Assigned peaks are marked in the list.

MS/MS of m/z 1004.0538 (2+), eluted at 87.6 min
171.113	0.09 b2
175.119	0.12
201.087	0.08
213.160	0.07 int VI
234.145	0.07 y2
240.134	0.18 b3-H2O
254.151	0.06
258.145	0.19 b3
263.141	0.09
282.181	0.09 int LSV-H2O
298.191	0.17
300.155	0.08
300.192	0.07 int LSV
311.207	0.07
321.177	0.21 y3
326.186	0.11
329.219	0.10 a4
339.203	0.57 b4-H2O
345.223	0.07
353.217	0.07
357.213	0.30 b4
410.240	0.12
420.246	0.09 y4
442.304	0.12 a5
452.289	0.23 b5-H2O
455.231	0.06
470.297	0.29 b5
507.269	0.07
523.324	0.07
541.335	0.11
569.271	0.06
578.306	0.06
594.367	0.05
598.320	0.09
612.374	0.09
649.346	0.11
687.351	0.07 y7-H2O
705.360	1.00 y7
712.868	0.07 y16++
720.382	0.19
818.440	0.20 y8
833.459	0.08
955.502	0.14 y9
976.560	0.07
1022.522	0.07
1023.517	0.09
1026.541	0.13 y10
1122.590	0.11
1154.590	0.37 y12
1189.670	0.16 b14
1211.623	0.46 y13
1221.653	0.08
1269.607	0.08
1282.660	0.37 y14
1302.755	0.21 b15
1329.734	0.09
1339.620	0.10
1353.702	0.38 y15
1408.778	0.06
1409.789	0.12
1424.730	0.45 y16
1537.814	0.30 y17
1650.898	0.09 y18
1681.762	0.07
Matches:
1) GLSVIIAAAGGAAHLPGMVSSK - firm, 99%
Elemental formula: C88H151N25O26S | Precursor mass error: -2.6 ppm | Intensity explained: 70% | Source protein: N5-carboxyaminoimidazole ribonucleotide mutase (purE, Q1D9B9) | Location: 61-82 | Organism: Myxococcus xanthus | Measured neutral mass: 2006.093 Da | Order not fixed by the main ion series: G1-L2, G11-A12, P16-M18, S21-K22

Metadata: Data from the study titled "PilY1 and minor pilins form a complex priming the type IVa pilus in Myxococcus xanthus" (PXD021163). Source species: Myxococcus xanthus DK 1622. Recorded for this sample: strain: DK1622 derivative. Enzyme used for proteolysis: trypsin. Measured on Q Exactive.